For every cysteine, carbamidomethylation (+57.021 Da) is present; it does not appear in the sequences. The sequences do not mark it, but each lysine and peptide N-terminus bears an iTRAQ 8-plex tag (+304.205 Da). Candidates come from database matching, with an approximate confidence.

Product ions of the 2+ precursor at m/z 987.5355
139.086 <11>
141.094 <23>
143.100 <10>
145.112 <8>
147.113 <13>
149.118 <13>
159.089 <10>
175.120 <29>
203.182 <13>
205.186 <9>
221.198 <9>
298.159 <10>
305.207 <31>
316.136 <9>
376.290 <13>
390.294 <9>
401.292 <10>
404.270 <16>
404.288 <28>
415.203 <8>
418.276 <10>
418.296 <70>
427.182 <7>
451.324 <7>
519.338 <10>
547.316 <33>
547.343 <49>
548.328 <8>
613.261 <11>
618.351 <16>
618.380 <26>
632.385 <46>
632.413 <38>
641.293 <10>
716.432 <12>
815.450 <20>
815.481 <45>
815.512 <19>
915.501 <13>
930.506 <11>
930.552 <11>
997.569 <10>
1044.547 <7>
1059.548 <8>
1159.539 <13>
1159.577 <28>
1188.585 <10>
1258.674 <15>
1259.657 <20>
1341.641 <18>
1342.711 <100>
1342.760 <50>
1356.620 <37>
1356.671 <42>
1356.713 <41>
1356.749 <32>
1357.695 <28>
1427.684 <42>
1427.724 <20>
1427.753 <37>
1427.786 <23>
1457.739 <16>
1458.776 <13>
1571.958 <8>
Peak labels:
- imm. W, 159.089
- y1, 175.120
- y3, 401.292
- b1, 418.296
- internal PAEE, 427.182
- a2, 519.338
- b2, 547.343
- b3, 618.380
- y6, 815.481
- b6, 915.501
- y7, 930.506
- b7, 1044.547
- y8, 1059.548
- b8, 1159.577
- y9, 1188.585
- y11, 1356.671
- y12, 1427.724
Leading candidate: LEAPAEEDVWEILR
Posterior probability: 99%
PTMs: only the fixed ones
Error: +7.7 ppm
Matched intensity: 29%
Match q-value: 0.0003
From protein: Myosin binding protein C3 (MYBPC3, A0ABI7YZK1)
Location: 311-324
Precursor neutral mass: 1973.056 Da
Residues the ladder does not order: P4-A5, V9-E11

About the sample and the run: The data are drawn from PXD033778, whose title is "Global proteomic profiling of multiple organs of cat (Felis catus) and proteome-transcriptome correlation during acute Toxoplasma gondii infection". The sample was obtained from Felis catus. Experimental condition: time: 7 days post-infection. enzyme=trypsin. What were the spectra measured on? TripleTOF 5600.